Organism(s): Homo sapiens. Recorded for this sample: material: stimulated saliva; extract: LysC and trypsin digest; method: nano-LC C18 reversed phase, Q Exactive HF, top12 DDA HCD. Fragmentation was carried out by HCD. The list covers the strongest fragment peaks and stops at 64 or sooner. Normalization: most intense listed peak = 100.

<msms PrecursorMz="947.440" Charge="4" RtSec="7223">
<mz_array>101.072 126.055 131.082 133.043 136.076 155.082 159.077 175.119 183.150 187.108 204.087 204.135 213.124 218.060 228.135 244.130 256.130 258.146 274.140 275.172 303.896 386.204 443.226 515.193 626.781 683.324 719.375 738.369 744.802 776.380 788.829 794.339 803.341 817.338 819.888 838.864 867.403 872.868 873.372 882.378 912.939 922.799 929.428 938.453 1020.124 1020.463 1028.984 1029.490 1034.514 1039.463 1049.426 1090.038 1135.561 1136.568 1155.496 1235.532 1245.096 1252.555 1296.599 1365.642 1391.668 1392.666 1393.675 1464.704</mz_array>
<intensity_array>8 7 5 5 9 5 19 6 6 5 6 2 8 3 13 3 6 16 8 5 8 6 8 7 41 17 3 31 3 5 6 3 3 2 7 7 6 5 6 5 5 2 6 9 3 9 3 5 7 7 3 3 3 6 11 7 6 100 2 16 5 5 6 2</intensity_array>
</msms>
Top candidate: SGKSAVQGPPERDLC[Carbamidomethyl]GC[Carbamidomethyl]YSVSSVLPGC[Carbamidomethyl]AEPWNHGK (probable)
Molecular formula: C160H248N48O53S3; Calculated monoisotopic mass: 3785.7348 Da; Intensity explained: 67%; Bond coverage: 11 of 34; Protein's organism: Homo sapiens; Order not shown by the fragments: S1-Y18, S19-V20, G26-C27, P30-H33, G34-K35
What each peak is:
mz,ion
101.072,Q immonium
131.082,internal SA-CO
133.043,C(cam) immonium
136.076,Y immonium
155.082,internal GP
159.077,internal SA
187.108,y2-NH3+
204.135,y2+
218.060,internal C[Carbamidomethyl]G
228.135,internal VQ
256.130,b3-NH3+
258.146,internal SAV
274.140,internal SVS
386.204,internal SAVQ
515.193,internal PGC[Carbamidomethyl]AE
626.781,y11++
683.324,y12++
738.369,y6+
776.380,y14++
819.888,y15++
867.403,y7+
912.939,y17++
938.453,y8+
1155.496,y10+
1235.532,y11-NH3+
1252.555,y11+
1365.642,y12+
1464.704,y13+